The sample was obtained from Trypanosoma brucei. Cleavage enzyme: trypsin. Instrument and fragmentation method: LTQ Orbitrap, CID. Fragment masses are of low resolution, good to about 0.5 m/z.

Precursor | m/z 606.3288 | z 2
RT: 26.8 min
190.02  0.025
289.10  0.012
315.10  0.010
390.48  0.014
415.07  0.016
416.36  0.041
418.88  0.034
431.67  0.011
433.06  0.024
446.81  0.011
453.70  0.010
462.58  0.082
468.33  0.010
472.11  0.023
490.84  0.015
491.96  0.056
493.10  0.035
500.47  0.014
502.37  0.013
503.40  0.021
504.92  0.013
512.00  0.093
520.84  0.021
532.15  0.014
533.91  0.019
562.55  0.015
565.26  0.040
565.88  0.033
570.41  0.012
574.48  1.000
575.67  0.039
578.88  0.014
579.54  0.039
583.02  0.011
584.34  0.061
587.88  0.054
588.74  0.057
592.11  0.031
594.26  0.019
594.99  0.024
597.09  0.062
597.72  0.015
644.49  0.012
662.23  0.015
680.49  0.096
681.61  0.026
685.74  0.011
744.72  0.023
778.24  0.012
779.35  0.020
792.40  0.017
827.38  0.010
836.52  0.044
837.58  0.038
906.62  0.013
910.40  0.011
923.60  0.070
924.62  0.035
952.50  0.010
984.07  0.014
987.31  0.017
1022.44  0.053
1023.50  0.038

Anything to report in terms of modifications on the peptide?
Yes. The peptide carries the following: acetylation on the N-terminus and oxidation on M1.

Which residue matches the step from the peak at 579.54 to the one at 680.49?
Difference 100.95, in line with threonine (T) (residue mass 101.05).

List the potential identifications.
{"[+42.0106]-M[+15.9949]VSGVTYLKR": 0.99}

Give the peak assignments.
190.02  b1
416.36  y3
418.88  y7++
462.58  y8++
512.00  y9++
579.54  y4
680.49  y5
681.61  y5 isotope
836.52  y7
923.60  y8
924.62  y8 isotope

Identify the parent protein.
Glycerol-3-phosphate dehydrogenase [NAD(+)], glycosomal (GPD, P90593), residues 1 to 10.

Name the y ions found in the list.
y3, y4, y5, y7, y8 and y9.

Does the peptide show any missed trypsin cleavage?
Missed cleavage count: 1; located after K9.

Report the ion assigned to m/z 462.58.
m/z 462.58 is labelled y8++, which refers to the last 8 residues (SGVTYLKR), charge 2+.